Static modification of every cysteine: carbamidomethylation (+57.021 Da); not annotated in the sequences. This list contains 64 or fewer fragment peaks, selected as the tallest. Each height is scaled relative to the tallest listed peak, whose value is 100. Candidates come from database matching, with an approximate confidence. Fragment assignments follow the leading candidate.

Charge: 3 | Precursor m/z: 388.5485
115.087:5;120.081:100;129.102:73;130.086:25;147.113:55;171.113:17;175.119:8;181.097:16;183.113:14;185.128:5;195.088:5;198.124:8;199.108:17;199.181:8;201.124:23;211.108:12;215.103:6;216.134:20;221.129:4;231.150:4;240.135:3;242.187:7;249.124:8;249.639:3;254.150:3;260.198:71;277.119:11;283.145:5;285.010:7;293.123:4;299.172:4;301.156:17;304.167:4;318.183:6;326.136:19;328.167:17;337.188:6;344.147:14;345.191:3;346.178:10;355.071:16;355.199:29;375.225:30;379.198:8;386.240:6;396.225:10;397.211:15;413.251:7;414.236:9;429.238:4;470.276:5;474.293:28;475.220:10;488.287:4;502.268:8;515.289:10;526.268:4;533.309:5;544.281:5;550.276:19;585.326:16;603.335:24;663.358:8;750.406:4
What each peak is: [(120.08, "imm F"), (129.10, "y1-H2O+"), (130.09, "y1-NH3+"), (147.11, "y1+"), (198.12, "b2-H2O+"), (199.11, "b2-NH3+"), (215.10, "internal VD"), (216.13, "b2+"), (221.13, "internal TF-CO"), (242.19, "y2-H2O+"), (249.12, "internal TF"), (260.20, "y2+"), (277.12, "internal FE"), (326.14, "internal EVD-H2O"), (328.17, "internal PTF-H2O"), (344.15, "internal EVD"), (346.18, "internal PTF"), (375.23, "y3+"), (386.24, "a4+"), (396.23, "b4-H2O+"), (397.21, "b4-NH3+"), (414.24, "b4+"), (474.29, "y4+"), (475.22, "internal PTFE"), (544.28, "b5-NH3+"), (585.33, "y5-H2O+"), (603.34, "y5+"), (750.41, "y6+")]
Candidate: SKPTFEVDIK (prob. 99%)
Mods: none
Formula: C53H86N12O17
Calculated mass: 1162.6234 Da
Error: +0.2 ppm
Matched intensity: 67%
Cleavages seen: 7 of 9

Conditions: Recorded for this sample: organism: Cuerna striata; material: spermatostyles (pooled from several males); extract: SDS-PAGE gel slice, in-gel tryptic digest; fraction: gel slice 4. Protease for the digest: trypsin. MS used: Orbitrap Fusion Lumos.